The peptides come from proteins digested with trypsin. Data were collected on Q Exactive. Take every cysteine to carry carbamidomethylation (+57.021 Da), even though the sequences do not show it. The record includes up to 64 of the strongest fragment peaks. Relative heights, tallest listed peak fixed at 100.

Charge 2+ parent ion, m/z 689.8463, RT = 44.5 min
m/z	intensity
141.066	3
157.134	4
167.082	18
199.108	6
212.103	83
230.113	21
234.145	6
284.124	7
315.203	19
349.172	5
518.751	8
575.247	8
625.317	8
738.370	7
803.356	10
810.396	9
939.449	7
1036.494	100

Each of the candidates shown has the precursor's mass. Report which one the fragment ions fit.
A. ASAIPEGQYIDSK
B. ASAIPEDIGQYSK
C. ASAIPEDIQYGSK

Candidate A, ASAIPEGQYIDSK. In terms of matched b and y ions, the counts are 8 for A, 6 for B and 6 for C.

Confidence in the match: 99%
Assignments: [(1036.494, "y9"), (212.103, "b3-H2O"), (230.113, "b3"), (810.396, "y7"), (518.751, "y9 2+"), (575.247, "PEGQY internal"), (625.317, "y5"), (284.124, "PEG internal"), (939.449, "y8"), (234.145, "y2"), (349.172, "y3"), (141.066, "b2-H2O")]